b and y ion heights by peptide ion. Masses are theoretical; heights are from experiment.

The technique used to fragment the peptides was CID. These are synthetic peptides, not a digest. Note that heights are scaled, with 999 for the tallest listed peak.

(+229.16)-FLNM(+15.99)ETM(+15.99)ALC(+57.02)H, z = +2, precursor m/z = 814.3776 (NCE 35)
| 316.107 | 493 | y(2),
| 377.239 | 120 | b(1),
| 429.191 | 156 | y(3),
| 490.323 | 156 | b(2),
| 500.229 | 169 | y(4),
| 604.366 | 169 | b(3),
| 647.264 | 120 | y(5),
| 748.312 | 277 | y(6),
| 751.401 | 975 | b(4),
| 877.354 | 36 | y(7),
| 880.444 | 265 | b(5),
| 981.491 | 205 | b(6),
| 1024.390 | 48 | y(8),
| 1128.527 | 205 | b(7),
| 1138.433 | 120 | y(9),
| 1199.564 | 349 | b(8),
| 1251.517 | 72 | y(10),
| 1312.648 | 999 | b(9),
| 1472.678 | 879 | b(10)

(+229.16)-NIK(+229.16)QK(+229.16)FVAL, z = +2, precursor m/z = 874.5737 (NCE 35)
| 344.213 | 50 | b(1),
| 457.297 | 40 | b(2),
| 646.429 | 50 | y(7)(2+),
| 650.439 | 390 | b(5)(2+),
| 702.971 | 70 | y(8)(2+),
| 723.974 | 999 | b(6)(2+),
| 773.508 | 939 | b(7)(2+),
| 806.534 | 80 | y(5),
| 809.026 | 829 | b(8)(2+),
| 814.555 | 100 | b(3),
| 934.592 | 70 | y(6),
| 942.614 | 80 | b(4),
| 1291.850 | 90 | y(7),
| 1404.934 | 40 | y(8)

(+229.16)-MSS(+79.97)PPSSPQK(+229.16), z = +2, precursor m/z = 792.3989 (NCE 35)
| 361.211 | 40 | b(1),
| 376.276 | 40 | y(1),
| 448.243 | 20 | b(2),
| 485.282 | 10 | y(7)(2+),
| 601.387 | 100 | y(3),
| 615.241 | 20 | b(3),
| 688.419 | 30 | y(4),
| 712.294 | 20 | b(4),
| 775.451 | 50 | y(5),
| 872.504 | 20 | y(6),
| 969.557 | 999 | y(7),
| 1136.555 | 10 | y(8),
| 1208.522 | 10 | b(9),
| 1223.587 | 10 | y(9)

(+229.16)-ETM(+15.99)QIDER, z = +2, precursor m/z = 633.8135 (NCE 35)
| 304.162 | 960 | y(2),
| 359.213 | 77 | b(1),
| 607.296 | 77 | b(3),
| 660.331 | 38 | y(5),
| 735.354 | 38 | b(4),
| 848.439 | 77 | b(5),
| 908.414 | 77 | y(7),
| 963.465 | 999 | b(6),
| 1092.508 | 115 | b(7)

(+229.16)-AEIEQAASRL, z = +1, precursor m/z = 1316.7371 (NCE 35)
| 430.250 | 200 | b(2),
| 446.272 | 20 | y(4),
| 517.309 | 50 | y(5),
| 543.334 | 170 | b(3),
| 645.368 | 669 | y(6),
| 672.377 | 390 | b(4),
| 774.410 | 220 | y(7),
| 800.435 | 569 | b(5),
| 871.472 | 679 | b(6),
| 887.495 | 999 | y(8),
| 942.509 | 679 | b(7),
| 1016.537 | 40 | y(9),
| 1029.541 | 320 | b(8),
| 1185.642 | 999 | b(9)

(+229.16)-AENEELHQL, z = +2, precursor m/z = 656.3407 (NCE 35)
| 260.160 | 30 | y(2),
| 397.219 | 90 | y(3),
| 430.250 | 20 | b(2),
| 510.303 | 80 | y(4),
| 526.764 | 430 | b(7)(2+),
| 544.293 | 20 | b(3),
| 590.793 | 999 | b(8)(2+),
| 639.346 | 50 | y(5),
| 673.335 | 40 | b(4),
| 802.378 | 220 | b(5),
| 882.432 | 10 | y(7),
| 915.462 | 430 | b(6),
| 1052.521 | 170 | b(7)

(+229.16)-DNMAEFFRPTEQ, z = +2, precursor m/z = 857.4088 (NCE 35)
| 345.197 | 210 | b(1),
| 459.240 | 80 | b(2),
| 474.219 | 90 | y(4),
| 562.772 | 40 | y(9)(2+),
| 590.281 | 110 | b(3),
| 620.803 | 400 | b(8)(2+),
| 630.321 | 90 | y(5),
| 661.318 | 150 | b(4),
| 669.329 | 20 | b(9)(2+),
| 685.314 | 30 | y(11)(2+),
| 719.853 | 50 | b(10)(2+),
| 777.389 | 90 | y(6),
| 784.374 | 999 | b(11)(2+),
| 790.360 | 350 | b(5),
| 924.457 | 330 | y(7),
| 937.429 | 180 | b(6),
| 1053.500 | 100 | y(8),
| 1084.497 | 160 | b(7),
| 1124.537 | 160 | y(9),
| 1240.598 | 120 | b(8),
| 1255.578 | 90 | y(10),
| 1369.620 | 370 | y(11),
| 1567.741 | 10 | b(11)

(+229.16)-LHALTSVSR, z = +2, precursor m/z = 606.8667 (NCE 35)
| 175.119 | 40 | y(1),
| 262.151 | 30 | y(2),
| 332.721 | 80 | b(4)(2+),
| 343.254 | 430 | b(1),
| 361.219 | 50 | y(3),
| 367.214 | 30 | y(7)(2+),
| 383.245 | 50 | b(5)(2+),
| 426.761 | 50 | b(6)(2+),
| 435.743 | 130 | y(8)(2+),
| 448.251 | 110 | y(4),
| 476.295 | 30 | b(7)(2+),
| 480.313 | 240 | b(2),
| 519.811 | 110 | b(8)(2+),
| 549.299 | 360 | y(5),
| 551.350 | 270 | b(3),
| 662.383 | 240 | y(6),
| 664.434 | 220 | b(4),
| 733.420 | 470 | y(7),
| 765.482 | 120 | b(5),
| 852.514 | 110 | b(6),
| 870.479 | 999 | y(8),
| 951.582 | 70 | b(7),
| 1038.615 | 110 | b(8)

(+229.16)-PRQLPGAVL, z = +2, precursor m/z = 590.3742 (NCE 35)
| 231.170 | 30 | y(2),
| 362.737 | 20 | b(4)(2+),
| 411.263 | 30 | b(5)(2+),
| 439.774 | 60 | b(6)(2+),
| 456.282 | 90 | y(5),
| 475.293 | 749 | b(7)(2+),
| 483.324 | 20 | b(2),
| 524.827 | 999 | b(8)(2+),
| 569.366 | 30 | y(6),
| 611.383 | 20 | b(3),
| 697.424 | 10 | y(7),
| 724.467 | 150 | b(4),
| 878.541 | 30 | b(6),
| 949.578 | 210 | b(7),
| 1048.646 | 20 | b(8)

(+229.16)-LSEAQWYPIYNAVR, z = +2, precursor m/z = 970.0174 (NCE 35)
| 343.254 | 140 | b(1),
| 430.286 | 100 | b(2),
| 459.267 | 40 | y(4),
| 559.329 | 480 | b(3),
| 622.331 | 90 | y(5),
| 630.366 | 260 | b(4),
| 735.415 | 30 | y(6),
| 758.425 | 649 | b(5),
| 832.468 | 999 | y(7),
| 944.504 | 609 | b(6),
| 995.531 | 549 | y(8),
| 1107.567 | 819 | b(7),
| 1181.610 | 500 | y(9),
| 1204.620 | 30 | b(8),
| 1309.669 | 270 | y(10),
| 1317.704 | 110 | b(9),
| 1380.706 | 410 | y(11),
| 1480.767 | 50 | b(10),
| 1509.749 | 100 | y(12),
| 1594.810 | 30 | b(11),
| 1596.781 | 350 | y(13),
| 1665.847 | 30 | b(12),
| 1764.916 | 80 | b(13)

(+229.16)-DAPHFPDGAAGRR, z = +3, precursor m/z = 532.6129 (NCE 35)
| 175.119 | 170 | y(1),
| 230.143 | 70 | y(4)(2+),
| 265.662 | 40 | y(5)(2+),
| 294.172 | 999 | y(6)(2+),
| 325.677 | 919 | b(4)(2+),
| 345.197 | 160 | b(1),
| 351.686 | 20 | y(7)(2+),
| 388.242 | 40 | y(3),
| 399.211 | 260 | b(5)(2+),
| 400.212 | 609 | y(8)(2+),
| 416.234 | 130 | b(2),
| 447.737 | 40 | b(6)(2+),
| 459.279 | 70 | y(4),
| 473.746 | 280 | y(9)(2+),
| 505.251 | 270 | b(7)(2+),
| 513.287 | 430 | b(3),
| 542.276 | 30 | y(10)(2+),
| 569.280 | 70 | b(9)(2+),
| 587.337 | 150 | y(6),
| 590.802 | 40 | y(11)(2+),
| 604.799 | 50 | b(10)(2+),
| 626.321 | 190 | y(12)(2+),
| 633.309 | 50 | b(11)(2+),
| 650.346 | 310 | b(4),
| 702.364 | 50 | y(7),
| 711.360 | 310 | b(12)(2+),
| 797.414 | 210 | b(5),
| 799.417 | 220 | y(8),
| 946.485 | 10 | y(9),
| 1009.494 | 320 | b(7)

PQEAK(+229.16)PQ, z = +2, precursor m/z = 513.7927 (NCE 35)
| 147.076 | 20 | y(1),
| 226.119 | 130 | b(2),
| 244.129 | 549 | y(2),
| 355.161 | 110 | b(3),
| 392.232 | 440 | b(5)(2+),
| 401.237 | 30 | y(5)(2+),
| 426.198 | 100 | b(4),
| 440.758 | 150 | b(6)(2+),
| 465.266 | 170 | y(6)(2+),
| 601.387 | 110 | y(3),
| 672.424 | 150 | y(4),
| 783.456 | 999 | b(5),
| 801.467 | 310 | y(5)

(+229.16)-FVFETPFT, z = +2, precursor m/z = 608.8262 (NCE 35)
| 267.134 | 10 | y(2),
| 364.187 | 519 | y(3),
| 465.234 | 110 | y(4),
| 476.307 | 70 | b(2),
| 594.277 | 20 | y(5),
| 623.375 | 30 | b(3),
| 741.345 | 20 | y(6),
| 752.418 | 140 | b(4),
| 853.466 | 999 | b(5),
| 1097.587 | 20 | b(7)

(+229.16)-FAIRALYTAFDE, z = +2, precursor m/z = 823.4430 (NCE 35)
| 263.087 | 10 | y(2),
| 377.239 | 20 | b(1),
| 410.156 | 10 | y(3),
| 448.276 | 20 | b(2),
| 451.295 | 20 | b(6)(2+),
| 532.826 | 20 | b(7)(2+),
| 561.360 | 40 | b(3),
| 582.241 | 20 | y(5),
| 583.350 | 60 | b(8)(2+),
| 599.809 | 10 | y(10)(2+),
| 618.869 | 100 | b(9)(2+),
| 692.403 | 210 | b(10)(2+),
| 717.461 | 30 | b(4),
| 745.304 | 20 | y(6),
| 749.916 | 999 | b(11)(2+),
| 788.498 | 40 | b(5),
| 901.582 | 40 | b(6),
| 1064.645 | 40 | b(7),
| 1085.526 | 20 | y(9),
| 1165.693 | 20 | b(8),
| 1198.610 | 10 | y(10),
| 1236.730 | 40 | b(9),
| 1269.647 | 30 | y(11),
| 1383.799 | 20 | b(10)